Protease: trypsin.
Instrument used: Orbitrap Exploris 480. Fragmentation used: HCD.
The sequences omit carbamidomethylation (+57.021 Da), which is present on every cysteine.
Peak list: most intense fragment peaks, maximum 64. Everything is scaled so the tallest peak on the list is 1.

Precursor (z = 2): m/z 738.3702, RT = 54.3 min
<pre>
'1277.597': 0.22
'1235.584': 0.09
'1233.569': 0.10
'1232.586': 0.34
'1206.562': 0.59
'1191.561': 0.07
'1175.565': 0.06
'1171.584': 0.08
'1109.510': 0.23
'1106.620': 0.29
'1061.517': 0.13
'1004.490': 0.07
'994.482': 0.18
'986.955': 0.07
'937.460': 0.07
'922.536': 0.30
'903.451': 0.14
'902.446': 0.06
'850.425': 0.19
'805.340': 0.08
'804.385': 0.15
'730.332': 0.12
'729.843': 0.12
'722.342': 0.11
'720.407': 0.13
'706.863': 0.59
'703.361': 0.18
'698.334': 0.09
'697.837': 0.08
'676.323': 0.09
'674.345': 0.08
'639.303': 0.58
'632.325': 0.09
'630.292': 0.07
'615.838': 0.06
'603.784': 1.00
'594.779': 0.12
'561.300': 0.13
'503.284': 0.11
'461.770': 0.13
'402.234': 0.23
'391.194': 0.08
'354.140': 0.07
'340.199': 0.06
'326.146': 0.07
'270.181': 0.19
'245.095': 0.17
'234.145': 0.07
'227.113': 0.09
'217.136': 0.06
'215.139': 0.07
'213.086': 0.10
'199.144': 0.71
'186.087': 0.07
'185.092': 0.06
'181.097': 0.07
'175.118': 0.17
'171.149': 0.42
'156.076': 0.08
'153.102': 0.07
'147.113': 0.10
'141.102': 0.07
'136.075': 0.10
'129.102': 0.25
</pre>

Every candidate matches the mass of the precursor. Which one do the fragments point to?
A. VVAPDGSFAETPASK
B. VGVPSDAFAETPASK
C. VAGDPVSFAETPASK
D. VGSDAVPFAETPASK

Answer: A

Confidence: very high, 99%
Peak identities:
y1 147.113
y2 234.145
y4 402.234
y5 503.284
y6 632.325
y7 703.361
y8 850.425
y9 937.460
y10 994.482
y11 1109.510
y12 1206.562
y12++ 603.784
y13 1277.597
y13++ 639.303
b2 199.144
b3 270.181
y1-H2O 129.102
y12-H2O++ 594.779
y13-H2O++ 630.292
a2 171.149
internal-PD-CO 185.092
internal-PD 213.086